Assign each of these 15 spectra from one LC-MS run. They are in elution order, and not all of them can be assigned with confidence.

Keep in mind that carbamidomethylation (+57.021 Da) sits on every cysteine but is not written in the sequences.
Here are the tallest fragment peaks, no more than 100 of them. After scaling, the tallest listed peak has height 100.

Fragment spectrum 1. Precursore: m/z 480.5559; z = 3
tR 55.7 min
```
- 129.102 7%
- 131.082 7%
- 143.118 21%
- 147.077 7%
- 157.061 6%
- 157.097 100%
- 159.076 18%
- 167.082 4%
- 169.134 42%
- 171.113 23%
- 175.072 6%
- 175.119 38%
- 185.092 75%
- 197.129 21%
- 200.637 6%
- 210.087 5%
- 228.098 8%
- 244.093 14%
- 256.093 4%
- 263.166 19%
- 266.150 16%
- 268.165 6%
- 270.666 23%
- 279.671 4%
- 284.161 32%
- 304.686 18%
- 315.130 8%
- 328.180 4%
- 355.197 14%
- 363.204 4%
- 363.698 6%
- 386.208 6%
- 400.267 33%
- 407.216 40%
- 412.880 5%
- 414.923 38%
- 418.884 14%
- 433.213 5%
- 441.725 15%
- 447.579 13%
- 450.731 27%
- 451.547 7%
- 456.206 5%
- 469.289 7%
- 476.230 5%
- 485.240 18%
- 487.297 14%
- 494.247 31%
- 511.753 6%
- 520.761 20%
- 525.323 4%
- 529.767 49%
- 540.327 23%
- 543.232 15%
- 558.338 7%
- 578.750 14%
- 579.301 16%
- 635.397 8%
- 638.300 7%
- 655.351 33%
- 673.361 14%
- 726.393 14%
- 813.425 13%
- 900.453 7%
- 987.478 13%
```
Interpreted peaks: y(1) 175.119; y(3) 400.267; y(3)++ 200.637; y(5) 638.300; y(8)++ 456.206; y(10)++ 543.232; y(11)++ 578.750; y(13)+++ 451.547; b(2) 185.092; b(3) 284.161; b(4) 355.197; y(4)-H3PO4 469.289; y(5)-H3PO4 540.327; y(5)-H3PO4++ 270.666; y(6)-H3PO4 655.351; y(6)-H3PO4++ 328.180; y(7)-H3PO4 726.393; y(7)-H3PO4++ 363.698; y(8)-H3PO4 813.425; y(8)-H3PO4++ 407.216; y(9)-H3PO4 900.453; y(9)-H3PO4++ 450.731; y(10)-H3PO4 987.478; y(10)-H3PO4++ 494.247; y(11)-H3PO4++ 529.767; y(12)-H3PO4++ 579.301; b(2)-H2O 167.082; b(3)-H2O 266.150; a(2) 157.097; internal AS-CO 131.082; internal VA-CO 143.118; internal SS-CO 147.077; internal SS-H2O 157.061; internal AS 159.076; internal PV-CO 169.134; internal VA 171.113; internal SS 175.072; internal PV 197.129; internal PVA 268.165
Peptide call: SPVASSSADAS(+79.97)PKR (99%)
Modified residues: phosphorylation on S11
Formula: C55H95N18O25P
Source protein: HMG (hmg-11, G5EEL9)
Protein's organism: Caenorhabditis elegans

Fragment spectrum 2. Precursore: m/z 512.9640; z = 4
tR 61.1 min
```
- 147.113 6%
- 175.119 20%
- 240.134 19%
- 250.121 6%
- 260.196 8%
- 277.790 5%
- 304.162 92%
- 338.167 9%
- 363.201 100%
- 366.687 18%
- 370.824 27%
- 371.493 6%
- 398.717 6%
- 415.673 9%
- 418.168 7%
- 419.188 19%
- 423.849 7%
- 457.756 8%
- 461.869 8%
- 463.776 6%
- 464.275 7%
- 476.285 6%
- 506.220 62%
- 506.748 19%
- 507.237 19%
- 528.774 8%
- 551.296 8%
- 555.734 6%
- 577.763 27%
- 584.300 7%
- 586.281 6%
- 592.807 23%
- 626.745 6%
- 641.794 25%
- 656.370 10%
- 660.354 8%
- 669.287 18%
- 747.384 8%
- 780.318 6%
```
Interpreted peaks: y(1) 175.119; y(2) 304.162; y(3) 419.188; y(4) 506.220; y(5) 669.287; b(10)++ 626.745; b(10)+++ 418.168; y(6)-NH3 780.318; b(5)-H3PO4 507.237; b(7)-H3PO4++ 415.673; b(10)-H3PO4++ 577.763; b(11)-H3PO4++ 641.794
Peptide call: GSRHS(+79.97)RS(+79.97)PINQYSDER (45%) / GS(+79.97)RHSRS(+79.97)PINQYSDER (40%) / GS(+79.97)RHS(+79.97)RSPINQYSDER (10%)
Source protein: SET domain-containing protein (B0001.8, K8ESC8)
Protein's organism: Caenorhabditis elegans

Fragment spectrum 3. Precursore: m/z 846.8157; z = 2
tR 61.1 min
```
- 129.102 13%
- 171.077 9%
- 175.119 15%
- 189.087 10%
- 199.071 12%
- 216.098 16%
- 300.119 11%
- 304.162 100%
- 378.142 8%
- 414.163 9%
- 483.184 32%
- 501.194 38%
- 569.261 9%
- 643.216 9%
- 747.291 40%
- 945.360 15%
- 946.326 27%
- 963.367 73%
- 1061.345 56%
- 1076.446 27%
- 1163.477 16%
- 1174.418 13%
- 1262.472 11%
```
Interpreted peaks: y(1) 175.119; y(2) 304.162; y(5) 643.216; y(8) 946.326; y(9) 1061.345; y(10) 1174.418; y(7)-H3PO4 747.291; y(9)-H3PO4 963.367; y(10)-H3PO4 1076.446; y(11)-H3PO4 1163.477; b(2)-H2O 199.071; b(3)-H2O 300.119; b(4)-H2O 414.163; b(5)-H2O 501.194; a(2) 189.087; internal TN 216.098
Peptide call: ESTNSLDTSDS(+79.97)GDER (85%) / ESTNSLDTS(+79.97)DSGDER (10%)
Modified residues: phosphorylation on S11
Formula: C60H98N19O36P
Source protein: Lethal giant larvae homologue 2 domain-containing protein (tom-1, A0A0K3ATN9)
Protein's organism: Caenorhabditis elegans

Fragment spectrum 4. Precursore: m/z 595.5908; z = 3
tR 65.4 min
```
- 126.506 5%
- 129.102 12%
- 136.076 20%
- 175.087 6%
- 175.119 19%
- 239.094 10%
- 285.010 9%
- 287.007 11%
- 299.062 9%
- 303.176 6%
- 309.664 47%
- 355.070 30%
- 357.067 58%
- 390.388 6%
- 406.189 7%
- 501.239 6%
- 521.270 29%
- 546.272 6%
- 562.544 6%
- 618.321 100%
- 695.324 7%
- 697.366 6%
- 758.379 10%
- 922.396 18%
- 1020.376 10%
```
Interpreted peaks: y(1) 175.119; y(5) 521.270; y(6) 618.321; y(6)++ 309.664; b(10) 1020.376; b(10)-H3PO4 922.396
Peptide call: SAS(+79.97)PHSTSGQFPGTSTR (50%) / S(+79.97)ASPHSTSGQFPGTSTR (15%) / SASPHSTS(+79.97)GQFPGTSTR (10%) / SASPHS(+79.97)TSGQFPGTSTR (10%) / another sequence or form (15%)
Source protein: DUF4210 domain-containing protein (B0001.3, Q17412)
Protein's organism: Caenorhabditis elegans

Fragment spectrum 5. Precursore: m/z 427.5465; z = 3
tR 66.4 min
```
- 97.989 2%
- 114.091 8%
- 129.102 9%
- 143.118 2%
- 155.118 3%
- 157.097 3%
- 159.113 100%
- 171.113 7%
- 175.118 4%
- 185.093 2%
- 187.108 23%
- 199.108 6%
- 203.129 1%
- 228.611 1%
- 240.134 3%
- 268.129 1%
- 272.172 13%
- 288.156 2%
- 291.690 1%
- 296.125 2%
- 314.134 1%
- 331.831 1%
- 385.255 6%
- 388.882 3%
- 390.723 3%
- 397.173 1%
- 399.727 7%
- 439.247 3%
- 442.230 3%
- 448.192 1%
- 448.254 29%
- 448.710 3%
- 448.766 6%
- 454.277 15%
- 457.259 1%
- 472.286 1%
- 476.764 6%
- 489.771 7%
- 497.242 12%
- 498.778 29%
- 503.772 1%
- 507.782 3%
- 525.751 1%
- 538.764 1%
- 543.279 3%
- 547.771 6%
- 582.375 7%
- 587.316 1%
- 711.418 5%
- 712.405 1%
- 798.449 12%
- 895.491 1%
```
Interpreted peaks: y(1) 175.118; y(2) 272.172; y(3) 385.255; y(7)++ 448.710; y(8)++ 497.242; y(8)+++ 331.831; y(9)++ 547.771; b(2) 187.108; b(3) 288.156; y(4)-H3PO4 454.277; y(5)-H3PO4 582.375; y(5)-H3PO4++ 291.690; y(6)-H3PO4 711.418; y(7)-H3PO4 798.449; y(7)-H3PO4++ 399.727; y(8)-H3PO4 895.491; y(8)-H3PO4++ 448.254; y(9)-H3PO4++ 498.778; y(9)-H2O++ 538.764; a(2) 159.113; internal PS-CO 157.097; internal TP-CO 171.113; internal PS 185.093; internal TP 199.108; internal PSE-H2O 296.125; internal PSE 314.134; internal PSEK 442.230
Peptide call: SVTPSEKS(+79.97)LPR (98%)
Modified residues: phosphorylation on S8
Formula: C51H90N15O21P
Source protein: Calcineurin-interacting protein 2 (cnp-2, Q9U2D6)
Protein's organism: Caenorhabditis elegans

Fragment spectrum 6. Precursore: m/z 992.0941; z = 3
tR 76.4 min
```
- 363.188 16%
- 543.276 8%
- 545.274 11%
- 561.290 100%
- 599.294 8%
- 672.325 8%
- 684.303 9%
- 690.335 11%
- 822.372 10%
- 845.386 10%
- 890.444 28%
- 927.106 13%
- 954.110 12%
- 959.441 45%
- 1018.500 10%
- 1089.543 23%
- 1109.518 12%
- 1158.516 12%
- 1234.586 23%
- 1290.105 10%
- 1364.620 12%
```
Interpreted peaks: y(3) 363.188; y(5) 561.290; y(6) 690.335; y(8) 890.444; y(9) 1018.500; y(11) 1234.586; y(15)++ 845.386; y(5)-H2O 543.276; y(6)-H2O 672.325; b(6)-H3PO4 599.294; b(20)-H3PO4++ 1158.516; precursor-H3PO4+++ 959.441
Peptide call: SIVS(+79.97)TEHRQS(+79.97)PTQESEQSLEPTSEK (25%) / S(+79.97)IVSTEHRQS(+79.97)PTQESEQSLEPTSEK (25%) / SIVST(+79.97)EHRQS(+79.97)PTQESEQSLEPTSEK (15%) / SIVSTEHRQS(+79.97)PT(+79.97)QESEQSLEPTSEK (5%) / another sequence or form (30%)

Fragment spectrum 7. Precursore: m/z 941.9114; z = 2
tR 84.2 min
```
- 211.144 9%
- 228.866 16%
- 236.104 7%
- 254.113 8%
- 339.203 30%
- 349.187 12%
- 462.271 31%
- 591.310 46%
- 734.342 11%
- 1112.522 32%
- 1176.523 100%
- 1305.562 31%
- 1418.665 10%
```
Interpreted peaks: y(6) 734.342; y(10) 1176.523; y(11) 1305.562; y(12) 1418.665; y(10)-CH4SO 1112.522; b(3)-H3PO4 254.113; internal PL 211.144
Peptide call: SS(+79.97)PLLEPSEEPVM(+15.99)ESR (70%) / S(+79.97)SPLLEPSEEPVM(+15.99)ESR (20%)
Source protein: Protein clarinet (cla-1, W6RTA4)
Protein's organism: Caenorhabditis elegans

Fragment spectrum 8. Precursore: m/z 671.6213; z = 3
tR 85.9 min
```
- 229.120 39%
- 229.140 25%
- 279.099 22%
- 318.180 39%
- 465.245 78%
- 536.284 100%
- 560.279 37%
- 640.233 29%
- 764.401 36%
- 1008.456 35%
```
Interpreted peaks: y(3) 318.180; y(4) 465.245; y(5) 536.284; y(7) 764.401; y(9) 1008.456; b(6)-H2O 640.233; internal DI 229.120; internal YD 279.099
Peptide call: KSSTSS(+79.97)PSYDEDIAFGNK (40%) / KS(+79.97)STSSPSYDEDIAFGNK (15%) / KSS(+79.97)TSSPSYDEDIAFGNK (15%) / KSST(+79.97)SSPSYDEDIAFGNK (10%) / another sequence or form (20%)

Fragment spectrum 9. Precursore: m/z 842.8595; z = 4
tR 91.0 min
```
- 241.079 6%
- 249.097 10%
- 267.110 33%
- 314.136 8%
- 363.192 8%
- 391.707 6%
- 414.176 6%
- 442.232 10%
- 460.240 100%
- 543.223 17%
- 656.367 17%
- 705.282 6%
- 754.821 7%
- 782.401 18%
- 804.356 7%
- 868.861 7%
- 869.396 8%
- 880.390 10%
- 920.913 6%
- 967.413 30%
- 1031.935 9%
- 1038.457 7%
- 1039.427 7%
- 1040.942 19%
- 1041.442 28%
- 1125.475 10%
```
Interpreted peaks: y(3) 363.192; y(4) 460.240; y(6) 656.367; y(8) 880.390; y(9) 967.413; y(10) 1038.457; y(11) 1125.475; b(2) 267.110; b(3) 414.176; b(4) 543.223; b(11)++ 705.282; b(12)++ 754.821; b(13)++ 804.356; b(14)++ 868.861; b(17)++ 1040.942; y(4)-H2O 442.232; y(8)-H3PO4 782.401; y(8)-H3PO4++ 391.707; b(2)-H2O 249.097; b(17)-H2O++ 1031.935; internal PSE 314.136; b(17)++ 13C 1041.442
Peptide call: EHFELEDDQEHVVESQEYSASGS(+79.97)PVPSEK (99%)
Modified residues: phosphorylation on S23
Formula: C140H207N36O59P
Source protein: AO13 ankyrin (unc-44, Q17343)
Protein's organism: Caenorhabditis elegans

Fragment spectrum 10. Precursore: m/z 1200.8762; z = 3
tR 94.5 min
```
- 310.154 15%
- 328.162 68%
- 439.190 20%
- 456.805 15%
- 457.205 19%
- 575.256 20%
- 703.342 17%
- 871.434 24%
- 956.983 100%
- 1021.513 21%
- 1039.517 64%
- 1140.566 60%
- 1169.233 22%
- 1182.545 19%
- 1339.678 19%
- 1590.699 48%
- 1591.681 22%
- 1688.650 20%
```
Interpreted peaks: y(3) 328.162; y(4) 457.205; y(6) 703.342; y(8) 871.434; y(10) 1039.517; y(11) 1140.566; y(18)++ 956.983; y(19)++ 1021.513; b(17) 1688.650; y(3)-H2O 310.154; y(4)-H2O 439.190; b(17)-H3PO4 1590.699; internal PPHQD 575.256
Peptide call: T(+79.97)KSGSDASSNAGDISTEPPHQDVVTPAPAFVEHTA (15%) / TKSGS(+79.97)DASSNAGDISTEPPHQDVVTPAPAFVEHTA (10%) / TKS(+79.97)GSDASSNAGDISTEPPHQDVVTPAPAFVEHTA (10%) / TKSGSDAS(+79.97)SNAGDISTEPPHQDVVTPAPAFVEHTA (10%) / another sequence or form (55%)

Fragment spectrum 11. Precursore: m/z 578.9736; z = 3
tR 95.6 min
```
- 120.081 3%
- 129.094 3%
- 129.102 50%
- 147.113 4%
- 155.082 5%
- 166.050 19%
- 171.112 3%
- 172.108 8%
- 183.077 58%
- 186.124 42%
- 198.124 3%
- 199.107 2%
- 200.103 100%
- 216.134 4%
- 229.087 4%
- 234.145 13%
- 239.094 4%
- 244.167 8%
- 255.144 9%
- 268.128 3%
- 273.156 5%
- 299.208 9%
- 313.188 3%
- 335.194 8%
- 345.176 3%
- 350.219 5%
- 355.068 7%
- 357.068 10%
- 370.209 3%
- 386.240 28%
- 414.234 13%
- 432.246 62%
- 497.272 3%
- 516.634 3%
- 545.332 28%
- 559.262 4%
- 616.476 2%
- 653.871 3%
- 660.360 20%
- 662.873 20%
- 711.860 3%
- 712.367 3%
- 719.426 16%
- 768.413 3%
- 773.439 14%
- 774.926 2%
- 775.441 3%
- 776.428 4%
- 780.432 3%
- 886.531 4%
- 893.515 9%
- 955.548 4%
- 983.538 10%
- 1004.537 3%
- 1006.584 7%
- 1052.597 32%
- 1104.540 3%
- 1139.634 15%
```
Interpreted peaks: y(1) 147.113; y(2) 234.145; y(3) 335.194; y(4) 432.246; y(5) 545.332; y(6) 660.360; y(7) 773.439; y(8) 886.531; y(13)++ 711.860; y(14)++ 768.413; b(2) 200.103; b(3) 313.188; b(4) 370.209; y(1)-H2O 129.102; y(2)-H2O 216.134; y(4)-H2O 414.234; y(9)-H3PO4 955.548; y(10)-H3PO4 1052.597; y(11)-H3PO4 1139.634; y(13)-H3PO4++ 662.873; y(14)-H3PO4++ 719.426; b(2)-NH3 183.077; a(2) 172.108; internal IG 171.112; internal GK 186.124; internal PT 199.107; internal GKS-H2O 255.144; internal GKS 273.156; internal IGK 299.208; internal IGKS 386.240; y(13)++ 13C 712.367
Peptide call: AQIGKSPS(+79.97)LLDIPTSK (55%) / AQIGKS(+79.97)PSLLDIPTSK (45%)
Source protein: RAVE complex protein Rav1 C-terminal domain-containing protein (rbc-1, A0A4V0IKJ4)
Protein's organism: Caenorhabditis elegans

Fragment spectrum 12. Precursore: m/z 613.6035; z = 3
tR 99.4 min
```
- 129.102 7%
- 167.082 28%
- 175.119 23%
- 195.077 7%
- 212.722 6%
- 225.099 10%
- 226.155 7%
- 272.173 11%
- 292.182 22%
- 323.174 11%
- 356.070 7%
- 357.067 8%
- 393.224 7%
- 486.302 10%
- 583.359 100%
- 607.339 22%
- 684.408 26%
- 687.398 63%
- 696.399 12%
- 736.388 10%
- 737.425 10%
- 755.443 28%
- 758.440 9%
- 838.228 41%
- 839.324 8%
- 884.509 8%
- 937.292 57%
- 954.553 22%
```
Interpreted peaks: y(1) 175.119; y(2) 272.173; y(4) 486.302; y(5) 583.359; y(5)++ 292.182; y(6) 684.408; y(7) 755.443; b(2) 225.099; b(7) 838.228; b(8) 937.292; y(7)-H2O 737.425; y(8)-H2O 884.509; b(8)-H3PO4 839.324
Peptide call: SHS(+79.97)TDDDVFATPTLPR (60%) / SHST(+79.97)DDDVFATPTLPR (30%) / S(+79.97)HSTDDDVFATPTLPR (5%)
Source protein: DDB1- and CUL4-associated factor homolog 1 (dcaf-1, Q21106)
Protein's organism: Caenorhabditis elegans

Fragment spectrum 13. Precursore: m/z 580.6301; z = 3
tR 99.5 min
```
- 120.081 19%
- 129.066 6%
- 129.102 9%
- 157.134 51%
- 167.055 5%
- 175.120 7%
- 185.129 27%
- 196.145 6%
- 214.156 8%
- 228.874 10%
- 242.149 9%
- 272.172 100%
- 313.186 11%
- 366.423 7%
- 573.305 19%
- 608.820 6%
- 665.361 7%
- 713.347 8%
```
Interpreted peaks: y(1) 175.120; y(2) 272.172; y(5) 713.347; b(2) 185.129; b(3) 313.186; y(10)-H3PO4++ 573.305; y(11)-H3PO4++ 608.820; b(7)-H2O 665.361; a(2) 157.134; internal AG 129.066; internal LQ-CO 214.156; internal LQ 242.149; Imm-F 120.081
Peptide call: ALQLAGESEKFLT(+79.97)PR (95%)
Modified residues: phosphorylation on T13
Formula: C74H123N20O26P
Source protein: Deoxynucleoside triphosphate triphosphohydrolase sahd-1 (sahd-1, Q09374)
Protein's organism: Caenorhabditis elegans

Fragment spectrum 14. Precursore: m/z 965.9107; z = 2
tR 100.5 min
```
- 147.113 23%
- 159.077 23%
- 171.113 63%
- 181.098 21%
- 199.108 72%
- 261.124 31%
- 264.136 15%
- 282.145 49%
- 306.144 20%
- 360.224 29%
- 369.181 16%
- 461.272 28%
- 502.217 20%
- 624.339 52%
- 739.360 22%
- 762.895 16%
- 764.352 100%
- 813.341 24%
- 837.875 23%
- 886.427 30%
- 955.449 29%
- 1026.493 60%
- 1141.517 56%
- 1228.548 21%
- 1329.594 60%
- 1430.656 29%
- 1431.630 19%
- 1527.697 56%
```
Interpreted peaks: y(1) 147.113; y(3) 360.224; y(4) 461.272; y(5) 624.339; y(6) 739.360; y(7) 886.427; y(14)++ 813.341; b(2) 159.077; b(3) 306.144; y(8)-H3PO4 955.449; y(9)-H3PO4 1026.493; y(10)-H3PO4 1141.517; y(11)-H3PO4 1228.548; y(12)-H3PO4 1329.594; y(13)-H3PO4 1430.656; y(14)-H3PO4 1527.697; y(14)-H3PO4++ 764.352; y(15)-H3PO4++ 837.875; internal PT-CO 171.113; internal PT-H2O 181.098; internal PT 199.108; internal PTTSD 502.217
Peptide call: SAFPTTSDAS(+79.97)FDYTNVK (99%)
Modified residues: phosphorylation on S10
Formula: C82H120N19O33P
Source protein: glutamate synthase (NADH) (CELE_W07E11.1, K8F7V7)
Protein's organism: Caenorhabditis elegans

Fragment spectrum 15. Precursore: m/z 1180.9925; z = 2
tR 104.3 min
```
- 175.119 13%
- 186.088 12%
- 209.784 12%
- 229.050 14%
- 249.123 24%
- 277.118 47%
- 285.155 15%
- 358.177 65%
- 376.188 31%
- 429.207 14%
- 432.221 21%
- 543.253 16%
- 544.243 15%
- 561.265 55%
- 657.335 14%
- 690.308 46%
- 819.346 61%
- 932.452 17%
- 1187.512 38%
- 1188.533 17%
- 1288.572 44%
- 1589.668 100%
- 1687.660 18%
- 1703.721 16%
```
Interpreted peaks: y(1) 175.119; y(3) 432.221; y(5) 690.308; y(6) 819.346; y(14) 1687.660; b(2) 277.118; b(3) 376.188; b(5) 561.265; y(10)-H3PO4 1187.512; y(11)-H3PO4 1288.572; y(14)-H3PO4 1589.668; b(3)-H2O 358.177; b(4)-H2O 429.207; b(5)-H2O 543.253; b(5)-NH3 544.243; b(6)-NH3 657.335; a(2) 249.123; internal AN 186.088; internal VAN 285.155
Peptide call: EFVANLGDETAS(+79.97)DIEEEQER (98%)
Modified residues: phosphorylation on S12
Formula: C94H146N25O44P
Source protein: WW domain-containing protein (tcer-1, Q95PX7)
Protein's organism: Caenorhabditis elegans

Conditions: Species: Caenorhabditis elegans. The sample: material: whole animals, neuronal proteins labelled by TurboID; genotype: pan-neuronal pkc-1(A160E) gain of function; pan-neuronal TurboID; time: young adult; extract: streptavidin-enriched proteins, phosphopeptides. Proteins were subjected to digestion with trypsin. Fragmentation: HCD; instrument: Q Exactive HF.